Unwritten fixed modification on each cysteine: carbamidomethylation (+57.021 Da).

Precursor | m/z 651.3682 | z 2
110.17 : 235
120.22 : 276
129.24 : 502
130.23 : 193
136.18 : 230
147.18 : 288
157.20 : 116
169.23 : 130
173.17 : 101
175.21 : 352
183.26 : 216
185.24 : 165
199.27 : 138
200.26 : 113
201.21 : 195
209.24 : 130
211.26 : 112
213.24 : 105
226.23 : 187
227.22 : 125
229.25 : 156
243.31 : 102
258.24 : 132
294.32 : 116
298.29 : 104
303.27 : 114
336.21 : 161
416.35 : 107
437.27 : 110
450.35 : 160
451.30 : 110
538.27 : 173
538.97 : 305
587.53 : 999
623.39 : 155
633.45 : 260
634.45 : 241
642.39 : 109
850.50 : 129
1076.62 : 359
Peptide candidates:
1. KPPEGMLVFGVK - 0.99
Chemical formula: C61H100N14O15S; Monoisotopic mass: 1300.7213 Da; Precursor error: +0.4 ppm; Matched intensity: 48%; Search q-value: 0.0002; Order taken from the database: P3-E4, G5-V8, G10-V11
Peaks accounted for: 120.22 (imm F), 129.24 (y(1)-H2O), 147.18 (y(1)), 209.24 (b(2)-NH3), 226.23 (b(2)), 229.25 (y(2)-NH3), 303.27 (y(3)), 450.35 (y(4)), 538.97 (y(10)^2+), 587.53 (y(11)^2+), 623.39 (b(6)-NH3), 642.39 (precursor-H2O^2+), 850.50 (y(8)), 1076.62 (y(10))

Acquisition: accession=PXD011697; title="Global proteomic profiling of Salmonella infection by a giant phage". enzyme=trypsin. Measured on Orbitrap Fusion Lumos. Fragment tolerance: 0.5 m/z.